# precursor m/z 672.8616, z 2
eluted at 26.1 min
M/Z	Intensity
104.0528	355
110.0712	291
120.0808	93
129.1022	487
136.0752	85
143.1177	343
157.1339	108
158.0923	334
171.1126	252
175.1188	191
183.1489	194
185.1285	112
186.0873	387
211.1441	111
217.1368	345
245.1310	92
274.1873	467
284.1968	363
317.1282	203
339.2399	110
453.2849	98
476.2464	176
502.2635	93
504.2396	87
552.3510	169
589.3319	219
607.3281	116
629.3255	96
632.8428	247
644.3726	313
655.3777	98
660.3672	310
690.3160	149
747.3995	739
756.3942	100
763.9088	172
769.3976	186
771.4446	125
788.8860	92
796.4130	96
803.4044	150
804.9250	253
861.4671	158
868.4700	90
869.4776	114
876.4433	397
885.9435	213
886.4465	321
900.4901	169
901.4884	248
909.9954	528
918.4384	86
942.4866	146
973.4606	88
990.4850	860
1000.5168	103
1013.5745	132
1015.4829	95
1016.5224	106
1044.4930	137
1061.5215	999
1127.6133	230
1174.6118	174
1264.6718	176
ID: GIIANESALSDVR (0.99)
Modified residues: none
Chemical formula: C56H97N17O21
Theoretical neutral mass: 1343.7045 Da
Mass error: +3.1 ppm
Intensity explained: 47%
Backbone bonds with an ion: 10 of 12
Protein: Citrate synthase (Amuc_1572, B2ULK6)
Protein's organism: Akkermansia muciniphila
Ions assigned:
175.1188 y1
274.1873 y2
476.2464 y4
589.3319 y5
660.3672 y6
747.3995 y7
876.4433 y8
990.4850 y9
1061.5215 y10
1174.6118 y11
171.1126 b2
284.1968 b3
756.3942 b8
869.4776 b9
158.0923 y1-NH3
973.4606 y9-NH3
1044.4930 y10-NH3
143.1177 a2
157.1339 IA-CO internal
185.1285 IA internal
186.0873 AN internal

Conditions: Sample: Akkermansia muciniphila ATCC BAA-835. Recorded for this sample: strain: MucT (ATCC BAA-835); material: cells; medium: basal medium; treatment: vehicle control; time: 21 h. The protease here was trypsin. Instrument = Orbitrap Exploris 480; fragmentation = HCD.